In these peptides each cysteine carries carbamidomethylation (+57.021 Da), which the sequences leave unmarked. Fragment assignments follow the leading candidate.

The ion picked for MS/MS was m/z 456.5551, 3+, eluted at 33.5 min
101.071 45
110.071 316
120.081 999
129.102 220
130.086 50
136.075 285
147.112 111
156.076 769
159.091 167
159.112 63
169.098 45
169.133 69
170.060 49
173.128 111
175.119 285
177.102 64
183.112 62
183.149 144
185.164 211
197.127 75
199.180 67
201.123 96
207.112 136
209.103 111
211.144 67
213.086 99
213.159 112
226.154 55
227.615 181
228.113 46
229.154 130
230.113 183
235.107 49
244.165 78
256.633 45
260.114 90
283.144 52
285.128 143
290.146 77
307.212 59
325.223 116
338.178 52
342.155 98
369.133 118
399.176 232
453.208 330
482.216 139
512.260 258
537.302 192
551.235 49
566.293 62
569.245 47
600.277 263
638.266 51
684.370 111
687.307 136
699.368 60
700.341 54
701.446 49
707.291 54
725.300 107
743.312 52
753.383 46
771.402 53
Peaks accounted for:
- 156.076: y1 +H
- 342.155: y2 +W
- 399.176: y3 +G
- 512.260: y4 +I
- 256.633: y4++
- 209.103: b2 +HA
- 369.133: b3 +C
- 482.216: b4 +I
- 569.245: b5 +S
- 285.128: b5++
- 743.312: b7 +SS
- 551.235: b5-H2O
- 638.266: b6-H2O
- 725.300: b7-H2O
- 110.071: imm H
- 159.091: imm W
Hits:
* HACISSSIIGWH (almost certain)
Elemental formula: C60H90N18O17S; Calculated monoisotopic mass: 1366.6452 Da; Bonds covered: 9 of 11; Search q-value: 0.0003; Source protein: Mannose-1-phosphate guanylyltransferase 1 (CYT1, O22287); Species: Arabidopsis thaliana; Termini: one end was not made by the enzyme; Residues the ladder does not order: H1-A2

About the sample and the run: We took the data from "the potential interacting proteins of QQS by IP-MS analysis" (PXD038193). Sample origin: Arabidopsis thaliana. Peptides were generated by digestion with trypsin. The instrument in this experiment was LTQ; ions were fragmented by HCD.